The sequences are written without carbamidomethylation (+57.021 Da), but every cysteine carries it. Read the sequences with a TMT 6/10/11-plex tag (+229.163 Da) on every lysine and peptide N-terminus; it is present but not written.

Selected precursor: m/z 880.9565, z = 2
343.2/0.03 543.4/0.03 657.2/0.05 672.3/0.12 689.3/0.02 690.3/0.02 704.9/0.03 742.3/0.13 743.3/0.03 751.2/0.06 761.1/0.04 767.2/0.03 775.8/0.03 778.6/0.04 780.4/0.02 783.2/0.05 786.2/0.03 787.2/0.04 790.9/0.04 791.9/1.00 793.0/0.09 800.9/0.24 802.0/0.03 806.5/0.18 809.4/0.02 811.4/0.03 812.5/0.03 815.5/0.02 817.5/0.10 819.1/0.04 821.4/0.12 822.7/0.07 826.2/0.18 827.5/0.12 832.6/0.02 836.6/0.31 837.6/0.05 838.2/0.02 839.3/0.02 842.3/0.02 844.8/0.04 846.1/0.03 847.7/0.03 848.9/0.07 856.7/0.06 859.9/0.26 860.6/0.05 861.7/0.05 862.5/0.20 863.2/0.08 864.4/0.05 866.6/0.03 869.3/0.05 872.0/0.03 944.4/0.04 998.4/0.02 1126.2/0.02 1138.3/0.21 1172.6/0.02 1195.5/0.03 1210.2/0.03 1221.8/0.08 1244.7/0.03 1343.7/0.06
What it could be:
1. LTVNCPSDQVGTVAA 90%
Modifications: only the fixed ones | Chemical formula: C71[13C]4H126N19[15N]O26S | Theoretical neutral mass: 1759.8977 Da | Precursor error: +0.4 ppm | Explained intensity: 7% | Cleavages seen: 4 of 14 | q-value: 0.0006 | Protein match: Membrane-associated protein (PAPYR_1043, A0ABQ8UVC9) | Protein positions: 315-329 | Protein's organism: Paratrimastix pyriformis | Order not shown by the fragments: L1-V3, N4-C5, P6-Q9, G11-A15
Assigned peaks:
944.4 → y10
543.4 → b3
817.5 → b5
1244.7 → b9
1343.7 → b10
742.3 → y8-H2O

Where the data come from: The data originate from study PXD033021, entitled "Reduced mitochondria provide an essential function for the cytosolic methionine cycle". The sample derives from Paratrimastix pyriformis. Conditions of this sample: material: cells; tmt channels: differential centrifugation subcellular fractions (LOPIT). Digestion enzyme: trypsin. Mass spectrometer Orbitrap Fusion, fragmentation CID. Fragments were measured at unit resolution, so match them within 0.5 m/z.